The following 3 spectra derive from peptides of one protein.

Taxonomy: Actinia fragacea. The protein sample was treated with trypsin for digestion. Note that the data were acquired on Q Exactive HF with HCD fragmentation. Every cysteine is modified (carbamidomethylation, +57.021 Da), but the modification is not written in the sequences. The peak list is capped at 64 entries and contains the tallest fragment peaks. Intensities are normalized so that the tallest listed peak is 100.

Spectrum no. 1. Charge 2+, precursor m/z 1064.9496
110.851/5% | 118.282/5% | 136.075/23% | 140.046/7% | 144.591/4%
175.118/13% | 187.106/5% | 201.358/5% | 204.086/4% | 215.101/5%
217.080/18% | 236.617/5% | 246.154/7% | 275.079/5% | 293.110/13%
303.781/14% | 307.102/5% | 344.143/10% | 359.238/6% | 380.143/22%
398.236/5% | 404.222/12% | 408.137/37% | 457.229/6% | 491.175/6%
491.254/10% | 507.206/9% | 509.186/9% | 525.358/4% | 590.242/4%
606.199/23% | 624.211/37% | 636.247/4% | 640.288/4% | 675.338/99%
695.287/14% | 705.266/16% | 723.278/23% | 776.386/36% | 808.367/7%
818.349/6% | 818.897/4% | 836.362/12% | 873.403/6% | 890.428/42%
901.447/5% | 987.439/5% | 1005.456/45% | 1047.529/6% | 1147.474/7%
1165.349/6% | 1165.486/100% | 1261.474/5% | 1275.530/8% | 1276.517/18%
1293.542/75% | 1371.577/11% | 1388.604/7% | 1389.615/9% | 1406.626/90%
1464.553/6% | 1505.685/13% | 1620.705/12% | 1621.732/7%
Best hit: SEYEDVLQCN(deam)NTPSSGTAR - very high
Matched peaks: {"136.075": "immonium Y", "175.118": "y1", "187.106": "internal DV-CO", "215.101": "internal DV", "217.080": "b2", "246.154": "y2", "293.110": "internal EY", "344.143": "internal EDV", "380.143": "b3", "404.222": "y4", "408.137": "internal YED", "457.229": "internal EDVL", "491.175": "b4-H2O", "491.254": "y5", "507.206": "internal YEDV", "509.186": "b4", "606.199": "b5-H2O", "624.211": "b5", "675.338": "y7", "695.287": "a6", "705.266": "b6-H2O", "723.278": "b6", "776.386": "y8", "808.367": "a7", "818.349": "b7-H2O", "836.362": "b7", "873.403": "y9-NH3", "890.428": "y9", "987.439": "y10-H2O", "1005.456": "y10", "1147.474": "y11-H2O", "1165.486": "y11", "1275.530": "y12-H2O", "1276.517": "y12-NH3", "1293.542": "y12", "1388.604": "y13-H2O", "1389.615": "y13-H2O 13C", "1406.626": "y13", "1505.685": "y14", "1620.705": "y15"}

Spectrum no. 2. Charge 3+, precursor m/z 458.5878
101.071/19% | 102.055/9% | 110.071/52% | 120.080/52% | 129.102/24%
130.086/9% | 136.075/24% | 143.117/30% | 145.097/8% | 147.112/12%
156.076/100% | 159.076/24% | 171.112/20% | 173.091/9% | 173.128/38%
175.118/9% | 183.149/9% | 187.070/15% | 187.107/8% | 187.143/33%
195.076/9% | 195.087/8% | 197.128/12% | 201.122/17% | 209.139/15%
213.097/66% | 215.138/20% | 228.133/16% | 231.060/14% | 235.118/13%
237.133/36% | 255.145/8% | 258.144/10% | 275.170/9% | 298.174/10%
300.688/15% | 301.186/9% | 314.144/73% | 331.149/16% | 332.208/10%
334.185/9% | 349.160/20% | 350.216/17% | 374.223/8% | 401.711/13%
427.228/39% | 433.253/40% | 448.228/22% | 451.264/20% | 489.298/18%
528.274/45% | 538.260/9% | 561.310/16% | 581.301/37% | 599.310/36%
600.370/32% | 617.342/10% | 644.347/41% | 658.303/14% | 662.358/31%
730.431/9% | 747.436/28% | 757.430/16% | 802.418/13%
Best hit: NPHVITIATLTGH - very high
Matched peaks: {"110.071": "immonium H", "145.097": "internal AT-CO", "156.076": "y1", "159.076": "internal TG", "173.091": "internal AT", "187.143": "internal IT-CO", "195.076": "b2-NH3", "195.087": "y2-H2O", "197.128": "internal IT-H2O", "209.139": "internal HV-CO", "213.097": "y2", "215.138": "internal IT", "235.118": "internal PH", "237.133": "internal HV", "314.144": "y3", "331.149": "b3-H2O", "334.185": "internal PHV", "349.160": "b3", "350.216": "internal HVI", "427.228": "y4", "448.228": "b4", "451.264": "internal HVIT", "528.274": "y5", "561.310": "b5", "581.301": "y6-H2O", "599.310": "y6", "644.347": "b6-H2O", "662.358": "b6", "757.430": "b7-H2O"}

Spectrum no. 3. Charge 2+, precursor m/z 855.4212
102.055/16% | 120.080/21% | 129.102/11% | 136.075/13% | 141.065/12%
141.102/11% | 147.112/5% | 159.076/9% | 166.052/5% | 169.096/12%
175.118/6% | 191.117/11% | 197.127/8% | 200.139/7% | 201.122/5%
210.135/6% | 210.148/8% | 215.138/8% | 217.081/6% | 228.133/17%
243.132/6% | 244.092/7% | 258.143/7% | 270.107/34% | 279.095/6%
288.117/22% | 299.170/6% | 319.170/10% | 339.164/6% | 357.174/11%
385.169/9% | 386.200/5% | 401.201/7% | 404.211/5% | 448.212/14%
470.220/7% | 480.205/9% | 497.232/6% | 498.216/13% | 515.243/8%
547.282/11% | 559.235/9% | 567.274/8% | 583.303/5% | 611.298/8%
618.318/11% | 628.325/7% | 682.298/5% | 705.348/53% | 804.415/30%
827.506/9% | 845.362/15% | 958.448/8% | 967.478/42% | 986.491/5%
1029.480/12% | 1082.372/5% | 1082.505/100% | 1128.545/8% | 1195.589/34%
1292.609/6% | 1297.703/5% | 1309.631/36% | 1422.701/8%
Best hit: GTELNIDYVSAVESGR - very high
Matched peaks: {"102.055": "immonium E", "136.075": "immonium Y", "141.065": "b2-H2O", "159.076": "b2", "175.118": "y1", "200.139": "internal LN-CO", "215.138": "internal EL-CO", "217.081": "internal ES", "228.133": "internal LN", "243.132": "internal EL", "258.143": "internal VSA", "270.107": "b3-H2O", "279.095": "internal DY", "288.117": "b3", "319.170": "y3", "339.164": "internal ELN-H2O", "357.174": "internal ELN", "401.201": "b4", "448.212": "y4", "497.232": "b5-H2O", "498.216": "b5-NH3", "515.243": "b5", "547.282": "y5", "611.298": "b6-NH3", "618.318": "y6", "628.325": "b6", "705.348": "y7", "804.415": "y8", "967.478": "y9", "1082.505": "y10", "1195.589": "y11", "1292.609": "y12-NH3", "1309.631": "y12", "1422.701": "y13"}

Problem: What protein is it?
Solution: Aminopeptidase W07G4.4 (LOC116302420, A0A6P8IMG4, Actinia tenebrosa).

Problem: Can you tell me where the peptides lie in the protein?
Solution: GTELNIDYVSAVESGR (160-175), NPHVITIATLTGH (368-380), SEYEDVLQCNNTPSSGTAR (435-453).

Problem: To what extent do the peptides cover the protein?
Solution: In residues: 48 of 514, or 9%.